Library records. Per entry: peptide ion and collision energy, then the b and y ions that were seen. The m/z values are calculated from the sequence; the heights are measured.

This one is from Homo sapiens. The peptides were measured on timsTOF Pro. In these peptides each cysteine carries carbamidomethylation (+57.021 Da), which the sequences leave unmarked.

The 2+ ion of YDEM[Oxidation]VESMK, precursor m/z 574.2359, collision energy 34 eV
365.185/8999 y3
494.228/7573 y4
555.176/3286 b4
869.374/3000 y7
984.401/10000 y8

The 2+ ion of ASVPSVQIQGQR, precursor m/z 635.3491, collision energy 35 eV
601.342/5513 y5
729.400/8037 y6
828.469/10000 y7
915.501/5420 y8
1012.553/3457 y9

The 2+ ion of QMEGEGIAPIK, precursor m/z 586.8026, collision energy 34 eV
260.106/7539 b2
357.250/5952 y3
428.287/6431 y4
575.213/2460 b5
598.392/10000 y6
727.435/2142 y7
784.456/9365 y8
913.499/4761 y9

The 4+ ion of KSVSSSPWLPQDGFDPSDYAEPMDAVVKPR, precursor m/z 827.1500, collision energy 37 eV
250.171/744 y4^2
506.784/7026 y9^2
535.287/5371 b10^2
576.299/6113 b6
598.404/5869 y5
673.352/5205 b7
685.341/744 b13^2
784.468/1901 y7
789.385/6694 y14^2
837.911/7109 y15^2
859.431/8018 b8
895.425/10000 y16^2
972.515/2561 b9
997.470/6777 y18^2
1012.561/5952 y9
1167.539/3884 y21^2